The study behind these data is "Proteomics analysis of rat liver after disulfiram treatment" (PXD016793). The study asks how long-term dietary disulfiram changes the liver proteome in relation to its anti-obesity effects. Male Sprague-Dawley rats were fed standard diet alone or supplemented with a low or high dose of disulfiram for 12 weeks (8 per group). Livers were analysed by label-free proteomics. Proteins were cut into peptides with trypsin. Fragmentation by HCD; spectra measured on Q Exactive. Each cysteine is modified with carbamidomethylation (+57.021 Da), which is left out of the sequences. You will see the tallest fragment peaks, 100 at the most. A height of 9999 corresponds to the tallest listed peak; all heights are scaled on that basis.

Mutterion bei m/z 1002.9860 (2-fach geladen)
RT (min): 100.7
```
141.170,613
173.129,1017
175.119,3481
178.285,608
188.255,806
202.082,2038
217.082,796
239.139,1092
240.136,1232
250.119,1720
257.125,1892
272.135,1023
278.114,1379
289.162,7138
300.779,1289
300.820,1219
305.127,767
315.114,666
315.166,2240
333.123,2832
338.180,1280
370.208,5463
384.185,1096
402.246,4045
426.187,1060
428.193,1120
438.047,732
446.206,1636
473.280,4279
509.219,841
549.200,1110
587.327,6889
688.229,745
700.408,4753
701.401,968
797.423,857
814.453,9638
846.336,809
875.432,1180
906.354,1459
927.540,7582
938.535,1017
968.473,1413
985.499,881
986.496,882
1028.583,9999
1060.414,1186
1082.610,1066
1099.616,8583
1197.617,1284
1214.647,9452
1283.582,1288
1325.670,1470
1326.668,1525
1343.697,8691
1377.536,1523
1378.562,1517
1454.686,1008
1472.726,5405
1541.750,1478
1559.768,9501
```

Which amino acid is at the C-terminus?
Arginine [R].

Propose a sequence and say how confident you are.
LSGGMSEEDATLNLNAINR (almost certain)

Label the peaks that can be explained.
y1: 175.119
y2: 289.162
y3: 402.246
y4: 473.280
y5: 587.327
y6: 700.408
y7: 814.453
y8: 927.540
y9: 1028.583
y10: 1099.616
y11: 1214.647
y12: 1343.697
y13: 1472.726
y14: 1559.768
b4: 315.166
b5: 446.206
b9: 906.354
y2-NH3: 272.135
y7-NH3: 797.423
y11-NH3: 1197.617
y12-H2O: 1325.670
y12-NH3: 1326.668
y14-H2O: 1541.750
b3-H2O: 240.136
b5-H2O: 428.193
b11-H2O: 1060.414
a2: 173.129
internal-SGG: 202.082
internal-SE: 217.082
internal-SGGM: 333.123

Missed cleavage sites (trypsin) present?
None present.

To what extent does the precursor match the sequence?
Using the theoretical m/z of 1002.9864, one obtains an error of -0.4 ppm.

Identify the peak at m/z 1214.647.
m/z 1214.647 is y11: the last 11 residues (DATLNLNAINR), charge 1+.